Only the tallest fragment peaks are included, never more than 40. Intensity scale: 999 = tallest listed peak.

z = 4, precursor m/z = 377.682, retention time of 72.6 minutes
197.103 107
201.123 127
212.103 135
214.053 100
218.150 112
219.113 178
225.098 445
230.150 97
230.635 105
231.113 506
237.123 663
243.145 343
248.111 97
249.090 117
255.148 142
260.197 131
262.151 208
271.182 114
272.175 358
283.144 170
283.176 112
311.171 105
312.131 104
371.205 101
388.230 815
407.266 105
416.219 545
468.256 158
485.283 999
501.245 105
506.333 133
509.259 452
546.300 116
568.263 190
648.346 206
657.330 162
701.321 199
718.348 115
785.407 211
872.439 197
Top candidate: TYFSHSHYPGGVR
P(correct): 0.90
Mods: none
Theoretical neutral mass: 1506.7004 Da
Backbone bonds with an ion: 5 of 12
Protein match: Large ribosomal subunit protein uL13 (rplM, Q8KBK4)
Location: 79-91
Species: Chlorobaculum tepidum
Order not shown by the fragments: T1-H5, G10-R13
Ion assignments:
mz,ion
212.103,int. PGG
237.123,a2
243.145,y5^2+
311.171,int. PGGV
312.131,int. SHS
371.205,y4-NH3
388.230,y4
468.256,y5-NH3
485.283,y5
648.346,y6
785.407,y7
872.439,y8

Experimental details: The sample was taken from Chlorobaculum tepidum TLS. The sample: material: whole cell lysate; time: 40 hours post incubation. The peptides come from proteins digested with trypsin. Fragmentation mode: HCD.